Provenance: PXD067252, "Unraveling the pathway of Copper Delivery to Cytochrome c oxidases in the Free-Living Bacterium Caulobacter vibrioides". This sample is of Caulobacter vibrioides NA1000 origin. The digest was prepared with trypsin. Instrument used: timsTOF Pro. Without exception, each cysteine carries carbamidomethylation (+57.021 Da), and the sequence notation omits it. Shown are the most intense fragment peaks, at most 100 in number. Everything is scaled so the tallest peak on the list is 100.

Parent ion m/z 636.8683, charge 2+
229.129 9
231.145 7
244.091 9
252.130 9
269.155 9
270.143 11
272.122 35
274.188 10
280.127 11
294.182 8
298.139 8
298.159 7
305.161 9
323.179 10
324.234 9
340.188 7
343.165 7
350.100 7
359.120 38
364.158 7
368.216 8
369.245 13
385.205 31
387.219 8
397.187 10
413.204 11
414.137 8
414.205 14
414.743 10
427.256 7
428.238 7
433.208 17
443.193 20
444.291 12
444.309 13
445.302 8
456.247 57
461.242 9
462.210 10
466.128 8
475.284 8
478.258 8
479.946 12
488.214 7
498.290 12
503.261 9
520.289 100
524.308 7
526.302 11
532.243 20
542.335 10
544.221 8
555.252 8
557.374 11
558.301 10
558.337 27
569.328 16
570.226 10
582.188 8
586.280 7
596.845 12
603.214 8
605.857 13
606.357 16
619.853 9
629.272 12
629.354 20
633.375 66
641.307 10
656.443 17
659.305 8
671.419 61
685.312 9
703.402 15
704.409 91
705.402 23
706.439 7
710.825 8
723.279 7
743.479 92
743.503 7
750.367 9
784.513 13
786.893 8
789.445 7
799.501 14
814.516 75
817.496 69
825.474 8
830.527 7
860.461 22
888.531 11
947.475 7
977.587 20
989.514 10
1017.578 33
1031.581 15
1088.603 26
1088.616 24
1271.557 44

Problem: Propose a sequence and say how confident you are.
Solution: AIAEAIAIPTFR [firm]

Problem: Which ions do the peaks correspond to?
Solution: y4 520.29; y6 704.41; y7 817.50; y5 633.38; b5 456.25; y9 1017.58; b4 385.21; y10 1088.62; b6 569.33; y8 888.53; y2-NH3 305.16; y4-NH3 503.26

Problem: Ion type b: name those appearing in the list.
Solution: b4, b5 and b6.

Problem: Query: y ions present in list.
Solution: y4, y5, y6, y7, y8, y9 and y10.

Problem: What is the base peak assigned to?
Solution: m/z 520.289 is identified as y4, representing the last 4 residues (PTFR), charge 1+.